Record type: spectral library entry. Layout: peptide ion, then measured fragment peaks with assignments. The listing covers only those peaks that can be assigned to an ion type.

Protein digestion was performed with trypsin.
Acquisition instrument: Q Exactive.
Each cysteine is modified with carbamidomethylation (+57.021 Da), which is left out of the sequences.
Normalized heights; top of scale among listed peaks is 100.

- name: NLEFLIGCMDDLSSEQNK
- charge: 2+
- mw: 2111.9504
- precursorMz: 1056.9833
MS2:
102.0549,5 (E immonium)
120.0810,7 (F immonium)
129.1020,5 (y1-H2O+)
147.1126,5 (y1+)
200.1389,44 (a2+)
211.1073,12 (b2-NH3+)
228.1339,100 (b2+)
261.1569,17 (y2+)
277.1174,19 (int(EF))
340.1497,11 (b3-NH3+)
357.1763,78 (b3+)
371.2036,6 (y3-H2O+)
372.1893,22 (y3-NH3+)
389.2140,7 (y3+)
390.2024,20 (int(LEF))
487.2165,16 (b4-NH3+)
504.2425,54 (b4+)
518.2523,6 (y4+)
589.3325,12 (a5+)
600.3022,15 (b5-NH3+)
605.2897,35 (y5+)
617.3284,32 (b5+)
692.3290,28 (y6+)
805.4079,23 (y7+)
920.4357,20 (y8+)
1035.4481,18 (y9+)
1166.4973,20 (y10+)
1326.5228,13 (y11+)
1366.5057,6 (y12-NH3+)
1383.5471,84 (y12+)
1496.6364,33 (y13+)
1497.6324,33 (y13+ iso1)
1609.6984,6 (y14+)
Probability: 0.99

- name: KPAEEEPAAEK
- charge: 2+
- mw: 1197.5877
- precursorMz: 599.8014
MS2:
102.0555,15 (E immonium)
129.1023,100 (y1-H2O+)
130.0865,26 (y1-NH3+)
141.1018,18 (int(PA-CO))
147.1127,59 (y1+)
169.0971,28 (int(PA))
226.1548,19 (b2+)
240.1339,27 (int(PAA))
258.1438,24 (y5++)
276.1553,21 (y2+)
297.1930,14 (b3+)
298.1404,14 (int(PAE))
347.1920,22 (y3+)
369.1769,14 (int(EPAA))
515.2822,70 (y5+)
535.7531,43 (y10++)
556.2231,24 (int(PAEEE))
590.7959,21 (precursor-H2O++)
591.2933,38 (precursor-NH3++)
644.3242,14 (y6+)
684.3199,23 (b6+)
773.3658,18 (y7+)
852.4051,17 (b8+)
902.4080,30 (y8+)
923.4454,22 (b9+)
973.4479,63 (y9+)
1052.4973,17 (b10+)
1070.4999,77 (y10+)
Probability: 0.99

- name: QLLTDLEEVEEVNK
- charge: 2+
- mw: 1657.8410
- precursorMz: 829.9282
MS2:
129.1023,23 (y1-H2O+)
147.1117,16 (y1+)
214.1556,100 (a2+)
224.1402,24 (b2-H2O+)
242.1495,59 (b2+)
261.1557,58 (y2+)
312.1559,17 (int(LTD-H2O))
330.1626,17 (int(LTD))
338.2051,32 (b3-NH3+)
355.2336,33 (b3+)
358.1605,21 (int(DLE))
360.2223,21 (y3+)
489.2652,31 (y4+)
536.2698,28 (y9-NH3++)
975.4550,75 (y8+)
1088.5402,21 (y9+)
1203.5826,19 (y10+)
1304.6077,31 (y11+)
1417.6993,19 (y12+)
Probability: 0.99